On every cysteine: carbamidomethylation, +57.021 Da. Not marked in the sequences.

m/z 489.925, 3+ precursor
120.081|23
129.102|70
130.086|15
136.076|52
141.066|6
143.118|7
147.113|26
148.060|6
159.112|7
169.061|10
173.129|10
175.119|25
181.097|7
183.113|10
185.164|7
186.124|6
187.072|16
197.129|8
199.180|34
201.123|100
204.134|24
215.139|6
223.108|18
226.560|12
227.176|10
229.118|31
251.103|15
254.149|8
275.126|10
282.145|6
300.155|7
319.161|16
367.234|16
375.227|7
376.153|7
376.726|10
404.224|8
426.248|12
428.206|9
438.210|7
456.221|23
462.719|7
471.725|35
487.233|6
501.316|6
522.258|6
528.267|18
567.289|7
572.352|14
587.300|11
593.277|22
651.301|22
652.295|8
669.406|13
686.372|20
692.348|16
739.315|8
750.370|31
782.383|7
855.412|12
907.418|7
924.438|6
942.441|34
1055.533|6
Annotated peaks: 129.102 y1-H2O; 130.086 y1-NH3; 136.076 Y immonium; 147.113 y1; 169.061 b2-H2O; 186.124 y2-H2O; 187.072 b2; 204.134 y2; 282.145 b3-H2O; 300.155 b3; 319.161 y3; 428.206 y7^2; 438.210 y4-H2O; 456.221 y4; 462.719 y8-H2O^2; 471.725 y8^2; 487.233 int. SYVH; 528.267 y9^2; 593.277 y5; 692.348 y6; 855.412 y7; 924.438 y8-H2O; 942.441 y8; 1055.533 y9
Proposed peptide: EGLIISYVHHN(+0.98)GK
How sure: 99%
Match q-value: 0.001; Organism: Fervidobacterium pennivorans; Order not shown by the fragments: E1-G2

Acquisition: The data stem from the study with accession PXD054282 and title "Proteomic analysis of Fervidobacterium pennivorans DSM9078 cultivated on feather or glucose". Organism of origin: Fervidobacterium pennivorans DSM 9078. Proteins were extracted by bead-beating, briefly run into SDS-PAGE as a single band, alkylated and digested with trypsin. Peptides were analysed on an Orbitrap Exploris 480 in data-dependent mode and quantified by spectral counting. Proteolysis: trypsin. The data come from Orbitrap Exploris 480.